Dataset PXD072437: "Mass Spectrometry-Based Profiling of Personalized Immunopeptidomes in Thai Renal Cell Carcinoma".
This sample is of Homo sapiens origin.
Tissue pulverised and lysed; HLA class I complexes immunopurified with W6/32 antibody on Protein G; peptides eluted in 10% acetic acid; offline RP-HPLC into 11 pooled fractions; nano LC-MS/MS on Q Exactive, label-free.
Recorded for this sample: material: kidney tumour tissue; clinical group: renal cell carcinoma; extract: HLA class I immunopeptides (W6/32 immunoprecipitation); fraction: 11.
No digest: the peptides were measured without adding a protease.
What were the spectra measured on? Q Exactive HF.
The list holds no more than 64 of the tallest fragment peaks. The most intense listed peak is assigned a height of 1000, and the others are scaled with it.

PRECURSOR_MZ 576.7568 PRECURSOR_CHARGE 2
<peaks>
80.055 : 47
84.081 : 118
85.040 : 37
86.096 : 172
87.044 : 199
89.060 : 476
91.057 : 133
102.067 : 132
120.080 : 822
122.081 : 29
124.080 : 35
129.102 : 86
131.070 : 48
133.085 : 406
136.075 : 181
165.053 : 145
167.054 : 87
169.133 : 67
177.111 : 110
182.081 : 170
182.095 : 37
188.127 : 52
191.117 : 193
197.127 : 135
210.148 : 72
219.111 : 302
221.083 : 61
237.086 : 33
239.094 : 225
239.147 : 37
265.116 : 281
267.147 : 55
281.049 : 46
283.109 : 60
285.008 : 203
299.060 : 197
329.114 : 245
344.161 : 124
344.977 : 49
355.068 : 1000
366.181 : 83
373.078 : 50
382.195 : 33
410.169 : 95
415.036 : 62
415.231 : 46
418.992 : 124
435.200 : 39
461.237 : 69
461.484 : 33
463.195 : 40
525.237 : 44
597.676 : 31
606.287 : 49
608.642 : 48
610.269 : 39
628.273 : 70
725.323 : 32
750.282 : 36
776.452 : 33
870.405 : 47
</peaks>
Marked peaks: {"182.08": "y1", "329.11": "y2", "525.24": "y4", "219.11": "b2", "366.18": "b3", "628.27": "b5", "725.32": "b6", "265.12": "y2-CH4SO", "410.17": "y3-H2O", "461.24": "y4-CH4SO", "870.41": "y7-CH4SO", "610.27": "b5-H2O", "191.12": "a2", "344.16": "int(PVM(+15.99))", "120.08": "immonium F", "136.08": "immonium Y"}
Proposed peptide: FAFFDPVM(+15.99)Y (0.99)
PTMs: oxidation on M8
Elemental formula: C58H73N9O14S
Precursor mass error: -0.6 ppm
Matched intensity: 35%
Backbone bonds with an ion: 6 of 8
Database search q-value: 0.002
From protein: E3 ubiquitin-protein ligase UBR5 (UBR5, O95071)
Protein positions: 2568-2576
Protein's organism: Homo sapiens
Residues whose order the peaks leave open: F1-A2, F4-D5